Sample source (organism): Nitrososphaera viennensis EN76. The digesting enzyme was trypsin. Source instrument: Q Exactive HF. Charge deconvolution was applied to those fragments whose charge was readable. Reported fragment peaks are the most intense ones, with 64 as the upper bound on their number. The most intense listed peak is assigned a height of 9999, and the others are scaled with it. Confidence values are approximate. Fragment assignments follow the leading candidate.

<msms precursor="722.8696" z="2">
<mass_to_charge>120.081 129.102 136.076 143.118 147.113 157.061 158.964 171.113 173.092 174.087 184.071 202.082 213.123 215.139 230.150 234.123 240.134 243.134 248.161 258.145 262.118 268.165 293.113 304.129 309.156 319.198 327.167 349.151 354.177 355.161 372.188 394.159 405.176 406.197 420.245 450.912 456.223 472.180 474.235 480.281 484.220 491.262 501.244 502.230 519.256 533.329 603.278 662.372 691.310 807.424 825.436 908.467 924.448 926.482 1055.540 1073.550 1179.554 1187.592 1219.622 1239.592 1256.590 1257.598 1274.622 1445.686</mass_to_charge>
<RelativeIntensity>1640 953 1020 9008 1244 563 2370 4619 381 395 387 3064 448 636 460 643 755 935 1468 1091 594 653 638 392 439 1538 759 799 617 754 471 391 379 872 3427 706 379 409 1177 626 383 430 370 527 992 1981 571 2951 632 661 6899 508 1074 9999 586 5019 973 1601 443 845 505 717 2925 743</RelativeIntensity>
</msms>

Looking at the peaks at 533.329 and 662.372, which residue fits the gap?
Taking the difference yields 129.043, in agreement with glutamate (E), residue mass 129.043.

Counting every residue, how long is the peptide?
Residues: 13.

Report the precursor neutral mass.
Computed: 1443.725 Da. Method: (m/z − 1.00728) × 2.

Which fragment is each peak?
- 147.113: y1+
- 248.161: y2+
- 319.198: y3+
- 420.245: y4+
- 533.329: y5+
- 662.372: y6+
- 825.436: y7+
- 926.482: y8+
- 1073.550: y9+
- 1187.592: y10+
- 1274.622: y11+
- 171.113: b2+
- 258.145: b3+
- 372.188: b4+
- 519.256: b5+
- 129.102: y1-H2O+
- 807.424: y7-H2O+
- 908.467: y8-H2O+
- 1055.540: y9-H2O+
- 1257.598: y11-NH3+
- 240.134: b3-H2O+
- 354.177: b4-H2O+
- 355.161: b4-NH3+
- 501.244: b5-H2O+
- 502.230: b5-NH3+
- 603.278: b6-NH3+
- 143.118: a2+
- 230.150: a3+
- 491.262: a5+
- 173.092: internal-TA
- 174.087: internal-SN-CO
- 184.071: internal-SN-H2O
- 202.082: internal-SN
- 215.139: internal-LT
- 234.123: internal-NF-CO
- 243.134: internal-EL
- 262.118: internal-NF
- 293.113: internal-YE
- 349.151: internal-SNF
- 394.159: internal-TYE
- 406.197: internal-YEL
- 120.081: Imm-F
- 136.076: Imm-Y

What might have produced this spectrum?
GLSNFTYELTATK (almost certain)